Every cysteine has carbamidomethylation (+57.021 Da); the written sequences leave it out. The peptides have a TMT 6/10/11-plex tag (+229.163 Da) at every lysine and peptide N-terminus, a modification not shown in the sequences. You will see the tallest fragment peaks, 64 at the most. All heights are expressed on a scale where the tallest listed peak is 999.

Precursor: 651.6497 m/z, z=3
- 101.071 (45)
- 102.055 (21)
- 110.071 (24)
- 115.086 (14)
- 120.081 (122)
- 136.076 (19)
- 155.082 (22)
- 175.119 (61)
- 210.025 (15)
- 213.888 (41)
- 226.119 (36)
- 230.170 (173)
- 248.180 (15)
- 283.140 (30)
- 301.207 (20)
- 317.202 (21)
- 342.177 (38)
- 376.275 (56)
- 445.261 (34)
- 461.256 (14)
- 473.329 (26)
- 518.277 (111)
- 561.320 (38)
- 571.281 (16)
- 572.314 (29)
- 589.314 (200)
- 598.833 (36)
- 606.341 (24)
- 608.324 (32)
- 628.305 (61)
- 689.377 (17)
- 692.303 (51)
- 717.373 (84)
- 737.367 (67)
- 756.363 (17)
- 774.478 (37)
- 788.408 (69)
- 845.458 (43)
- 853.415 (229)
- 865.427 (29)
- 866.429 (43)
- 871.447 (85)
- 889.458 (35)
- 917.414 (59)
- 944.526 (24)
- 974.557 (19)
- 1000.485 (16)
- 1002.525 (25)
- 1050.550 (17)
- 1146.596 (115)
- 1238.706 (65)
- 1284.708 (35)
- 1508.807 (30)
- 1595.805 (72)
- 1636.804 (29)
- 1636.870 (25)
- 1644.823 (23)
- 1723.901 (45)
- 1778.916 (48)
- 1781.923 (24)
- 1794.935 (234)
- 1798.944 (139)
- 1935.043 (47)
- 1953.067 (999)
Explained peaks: y1 +R (175.119) | y6 (692.303) | y8 +PQ (917.414) | b3 +GSS (461.256) | b4 +G (518.277) | b5 +A (589.314) | b6 +Q (717.373) | b7 +A (788.408) | b8 +T (889.458) | y5-64 (571.281) | y6-64 (628.305) | y7-64 (756.363) | y8-64 (853.415) | y9-64 (1000.485) | b8-18 (871.447) | a5 (561.320) | a6 (689.377) | int. PQG (283.140) | Q immonium (101.071) | E immonium (102.055) | F immonium (120.081) | cleaved tag (230.170)
Proposed peptide: GSSGAQATFPQGPSM[Oxidation]ER 0.98
Mods: oxidation on M15 | Calculated mass: 1951.9261 Da | Error: +0.6 ppm | Share of listed intensity explained: 36% | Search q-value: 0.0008 | Organism: Homo sapiens

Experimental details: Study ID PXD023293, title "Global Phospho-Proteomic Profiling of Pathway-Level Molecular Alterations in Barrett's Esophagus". The sample is from Homo sapiens. Conditions of this sample: material: esophageal biopsy; multiplexed: Barrett's esophagus, paired adjacent normal and non-Barrett's control biopsies. For digestion, trypsin was used. Data acquired on Q Exactive HF-X. Fragments with a clear isotope pattern were recalculated as singly charged ions.